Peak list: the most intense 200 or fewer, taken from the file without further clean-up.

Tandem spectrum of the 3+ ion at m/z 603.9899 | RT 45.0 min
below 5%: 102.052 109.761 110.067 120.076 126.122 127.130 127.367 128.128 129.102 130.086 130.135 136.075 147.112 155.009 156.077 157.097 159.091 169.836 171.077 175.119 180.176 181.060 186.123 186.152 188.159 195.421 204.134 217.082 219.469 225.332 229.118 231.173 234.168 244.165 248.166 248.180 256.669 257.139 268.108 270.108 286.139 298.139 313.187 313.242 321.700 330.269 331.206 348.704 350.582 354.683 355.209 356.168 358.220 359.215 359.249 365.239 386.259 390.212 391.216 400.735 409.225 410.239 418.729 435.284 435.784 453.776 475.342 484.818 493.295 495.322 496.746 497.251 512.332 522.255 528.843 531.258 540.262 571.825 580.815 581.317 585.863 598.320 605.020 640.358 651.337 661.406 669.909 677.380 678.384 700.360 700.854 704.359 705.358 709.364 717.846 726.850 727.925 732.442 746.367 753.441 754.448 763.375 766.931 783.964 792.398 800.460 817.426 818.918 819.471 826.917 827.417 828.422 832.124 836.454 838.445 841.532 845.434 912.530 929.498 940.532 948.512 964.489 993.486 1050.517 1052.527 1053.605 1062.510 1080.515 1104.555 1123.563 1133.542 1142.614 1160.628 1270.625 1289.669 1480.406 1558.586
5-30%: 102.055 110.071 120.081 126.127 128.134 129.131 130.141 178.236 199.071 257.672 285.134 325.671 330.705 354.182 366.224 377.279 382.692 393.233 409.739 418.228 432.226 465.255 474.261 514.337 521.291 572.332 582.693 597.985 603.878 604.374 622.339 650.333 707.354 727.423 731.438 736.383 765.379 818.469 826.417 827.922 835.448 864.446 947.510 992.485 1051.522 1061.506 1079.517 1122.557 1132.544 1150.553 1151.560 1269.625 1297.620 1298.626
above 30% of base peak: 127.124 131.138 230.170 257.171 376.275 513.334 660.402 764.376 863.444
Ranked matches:
- (tmt)-YQEGGVESAFHK(tmt) | secure, 99%
Monoisotopic mass: 1808.9463 Da; Matched intensity: 81%; Bonds covered: 11 of 11; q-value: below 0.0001; Protein: Gelsolin-like domain-containing protein (CAPG, A0ABI7W0S4)
Peak labels: b5 (764.38); y1 (376.28); y2 (513.33); y2^2+ (257.17); b6 (863.44); whole tag (230.17); y3 (660.40); reporter ion (131.14); reporter ion (127.12); b9 (1150.55); b7 (992.49); b8 (1079.52); y5 (818.47); Imm-H (110.07); Imm-F (120.08); a6 (835.45); y3^2+ (330.71); reporter ion (126.13); b5 isotope (765.38); reporter ion (129.13); b10 (1297.62); b4 (707.35); y4 (731.44); b3 (650.33); b2 (521.29); parent-H2O^3+ (597.99); reporter ion (128.13); b8-H2O (1061.51); y5^2+ (409.74); b1 (393.23); b6 isotope (864.45); reporter ion (130.14); y6 (947.51); Imm-E (102.06); b9-H2O (1132.54); y4^2+ (366.22); a9 (1122.56); y2^2+ isotope (257.67); y2 isotope (514.34); int FH (285.13); y1 isotope (377.28); y6-H2O^2+ (465.26); b9 isotope (1151.56); int ES-H2O (199.07); a8 (1051.52); a3 (622.34); y6^2+ (474.26); b10 isotope (1298.63); a10 (1269.63); a5 (736.38); a7 (964.49); b7 isotope (993.49); b8 isotope (1080.52); y3 isotope (661.41); b8-H2O isotope (1062.51); int FH-CO (257.14); y6-H2O (929.50); int GV-CO (129.10); a1 (365.24); y9 (1160.63); y4 isotope (732.44); y5 isotope (819.47); y3^2+ isotope (331.21); y11-NH3^2+ (700.85); y6 isotope (948.51); b9-H2O isotope (1133.54); b5-H2O (746.37); y5-H2O^2+ (400.74); y2-H2O (495.32); y5-H2O (800.46); y1-NH3 (359.25); reporter ion (127.13); b11^2+ (717.85); Imm-Y (136.08); y11^2+ (709.36); a9 isotope (1123.56); y9^2+ (580.82); y10 (1289.67); int VE (229.12); a10 isotope (1270.63); reporter ion (130.14); a6 isotope (836.45); b3 isotope (651.34); a8 isotope (1052.53); y9^2+ isotope (581.32); reporter ion (128.13); b6-H2O (845.43); int ES (217.08); y5^2+ isotope (410.24); a2 (493.30); int GV (157.10); y11-H2O^2+ (700.36); whole tag isotope (231.17); parent-H2O^3+ isotope (598.32); int GVE (286.14); y9-H2O (1142.61); int AFH (356.17); reporter ion (126.12)

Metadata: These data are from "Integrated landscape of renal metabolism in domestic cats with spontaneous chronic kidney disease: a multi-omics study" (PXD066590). The biological material was derived from Felis catus. Sample conditions: material: kidney medulla. Digestion protease: trypsin. The instrument was Orbitrap Fusion Lumos.